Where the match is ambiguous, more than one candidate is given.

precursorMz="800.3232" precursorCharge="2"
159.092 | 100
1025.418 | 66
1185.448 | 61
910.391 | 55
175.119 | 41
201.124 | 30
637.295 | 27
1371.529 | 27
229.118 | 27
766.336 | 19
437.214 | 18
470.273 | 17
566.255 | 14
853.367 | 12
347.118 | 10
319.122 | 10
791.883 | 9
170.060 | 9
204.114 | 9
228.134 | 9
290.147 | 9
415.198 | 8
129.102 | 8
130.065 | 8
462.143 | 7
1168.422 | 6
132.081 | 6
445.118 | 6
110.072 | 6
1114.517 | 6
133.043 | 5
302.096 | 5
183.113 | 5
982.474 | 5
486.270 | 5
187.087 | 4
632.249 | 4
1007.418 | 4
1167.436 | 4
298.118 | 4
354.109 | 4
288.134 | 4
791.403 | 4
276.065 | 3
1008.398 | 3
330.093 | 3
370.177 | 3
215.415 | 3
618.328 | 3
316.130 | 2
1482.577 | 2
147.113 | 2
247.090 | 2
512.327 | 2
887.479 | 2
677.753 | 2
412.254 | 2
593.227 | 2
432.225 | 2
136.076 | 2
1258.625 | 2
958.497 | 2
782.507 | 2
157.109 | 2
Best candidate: VEWC(+57.02)DGSEAEFDR (firm)
Modified residues: carbamidomethylation on C4 | Formula: C67H94N18O26S | Error: +0.7 ppm | Bonds covered: 11 of 12 | Protein: Phosphoenolpyruvate carboxykinase [GTP] (pckG, Q0RCJ7) | Order not shown by the fragments: V1-E2
Ion assignments:
159.092,imm W
1025.418,y9
1185.448,y10
910.391,y8
175.119,y1
201.124,a2
637.295,y5
1371.529,y11
229.118,b2
766.336,y6
437.214,y3
566.255,y4
853.367,y7
347.118,int WC(+57.02)
319.122,int WC(+57.02)-CO
290.147,y2
415.198,b3
462.143,int WC(+57.02)D
1168.422,y10-NH3
133.043,imm C(cam)
1167.436,y10-H2O
298.118,int EW-H2O
288.134,int EW-CO
276.065,int C(+57.02)D
1008.398,y9-NH3
316.130,int EW
677.753,y11-NH3²⁺
593.227,y10²⁺
157.109,y1-H2O

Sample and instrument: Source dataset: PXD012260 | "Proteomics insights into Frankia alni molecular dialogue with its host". Origin (species): Frankia alni ACN14a. Recorded for this sample: strain: ACN14a. Proteolysis: trypsin. Measurements were performed with Q Exactive as the instrument.